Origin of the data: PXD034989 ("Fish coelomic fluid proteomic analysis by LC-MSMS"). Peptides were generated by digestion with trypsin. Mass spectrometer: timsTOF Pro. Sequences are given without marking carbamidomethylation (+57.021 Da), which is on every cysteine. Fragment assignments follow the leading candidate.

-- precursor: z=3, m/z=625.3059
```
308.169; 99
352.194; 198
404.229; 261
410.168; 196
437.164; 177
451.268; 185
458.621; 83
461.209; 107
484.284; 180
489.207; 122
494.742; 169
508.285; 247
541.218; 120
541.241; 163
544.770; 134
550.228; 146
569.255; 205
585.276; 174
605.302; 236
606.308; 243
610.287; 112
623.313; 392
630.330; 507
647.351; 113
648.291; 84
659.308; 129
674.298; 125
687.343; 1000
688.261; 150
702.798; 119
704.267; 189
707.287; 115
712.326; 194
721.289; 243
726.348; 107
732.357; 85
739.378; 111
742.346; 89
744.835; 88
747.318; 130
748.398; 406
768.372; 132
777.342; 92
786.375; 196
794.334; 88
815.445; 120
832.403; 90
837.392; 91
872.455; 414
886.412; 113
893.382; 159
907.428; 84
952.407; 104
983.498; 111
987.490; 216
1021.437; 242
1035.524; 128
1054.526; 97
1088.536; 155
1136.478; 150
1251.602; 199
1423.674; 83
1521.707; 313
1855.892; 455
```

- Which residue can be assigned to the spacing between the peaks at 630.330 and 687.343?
  Gap of 57.013 observed, consistent with residue mass 57.021 for glycine (G).

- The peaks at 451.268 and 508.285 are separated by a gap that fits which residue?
  Spacing 57.017 -> glycine (G), residue mass 57.021.

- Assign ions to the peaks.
  404.229 is y3, 630.330 is y5, 687.343 is y6, 815.445 is y7, 872.455 is y8, 987.490 is y9, 1088.536 is y10, 544.770 is y10++, 1251.602 is y11, 712.326 is y13++, 352.194 is b3, 451.268 is b4, 508.285 is b5, 623.313 is b6, 786.375 is b7, 605.302 is b6-H2O, 768.372 is b7-H2O, 585.276 is b11-H2O++, 437.164 is int. GDYT

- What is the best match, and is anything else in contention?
  HTIVGDYTDGKGPEWAK [high, 99%]

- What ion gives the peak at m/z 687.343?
  The signal at m/z 687.343 corresponds to y6, namely the last 6 residues (GPEWAK), charge 1+.

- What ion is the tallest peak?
  The ion y6 gives the peak at m/z 687.343; it corresponds to the last 6 residues (GPEWAK), charge 1+.